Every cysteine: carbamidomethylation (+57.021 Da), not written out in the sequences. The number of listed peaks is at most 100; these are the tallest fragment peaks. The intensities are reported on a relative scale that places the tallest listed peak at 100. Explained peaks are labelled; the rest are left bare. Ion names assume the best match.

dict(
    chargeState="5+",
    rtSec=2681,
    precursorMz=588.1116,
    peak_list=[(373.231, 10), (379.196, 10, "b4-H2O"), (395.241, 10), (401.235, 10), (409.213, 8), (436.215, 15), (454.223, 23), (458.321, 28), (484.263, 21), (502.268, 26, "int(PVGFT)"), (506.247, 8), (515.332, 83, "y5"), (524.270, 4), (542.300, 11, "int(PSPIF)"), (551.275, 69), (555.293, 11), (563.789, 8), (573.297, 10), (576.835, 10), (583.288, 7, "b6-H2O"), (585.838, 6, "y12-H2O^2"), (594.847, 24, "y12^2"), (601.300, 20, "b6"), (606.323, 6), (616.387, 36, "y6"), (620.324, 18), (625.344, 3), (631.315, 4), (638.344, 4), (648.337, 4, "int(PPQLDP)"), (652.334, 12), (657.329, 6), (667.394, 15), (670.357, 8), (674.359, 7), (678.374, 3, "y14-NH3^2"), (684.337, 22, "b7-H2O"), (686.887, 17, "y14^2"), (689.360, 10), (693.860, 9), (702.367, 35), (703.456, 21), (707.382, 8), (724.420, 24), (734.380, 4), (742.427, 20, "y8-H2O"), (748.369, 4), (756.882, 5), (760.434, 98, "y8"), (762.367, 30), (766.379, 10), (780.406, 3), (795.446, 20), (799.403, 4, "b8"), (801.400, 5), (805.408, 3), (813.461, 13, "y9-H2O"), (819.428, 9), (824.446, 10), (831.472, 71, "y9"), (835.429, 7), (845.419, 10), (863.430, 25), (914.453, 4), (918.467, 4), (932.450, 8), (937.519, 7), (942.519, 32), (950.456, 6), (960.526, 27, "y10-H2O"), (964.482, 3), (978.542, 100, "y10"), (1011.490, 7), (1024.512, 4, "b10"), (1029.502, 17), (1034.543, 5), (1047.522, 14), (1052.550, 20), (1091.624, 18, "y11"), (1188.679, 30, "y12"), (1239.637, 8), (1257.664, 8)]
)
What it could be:
#1 EAPVGFTPPQLDPNTPSPIFAGSTGGLLR - 0.90
Elemental formula: C133H206N34O41
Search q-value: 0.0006
Measured neutral mass: 2935.522 Da
Order not fixed by the main ion series: E1-F6, T7-P8, P9-Q10, L11-T15, P16-S17, G22-S23, G25-R29

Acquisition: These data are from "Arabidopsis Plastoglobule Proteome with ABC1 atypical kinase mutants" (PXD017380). The biological source of the sample is Arabidopsis thaliana. Sample conditions: strain: Col-0; time: 2.5 weeks growth; medium: soil, 16 hour photoperiod. The proteins underwent trypsin digestion. Instrument = Q Exactive.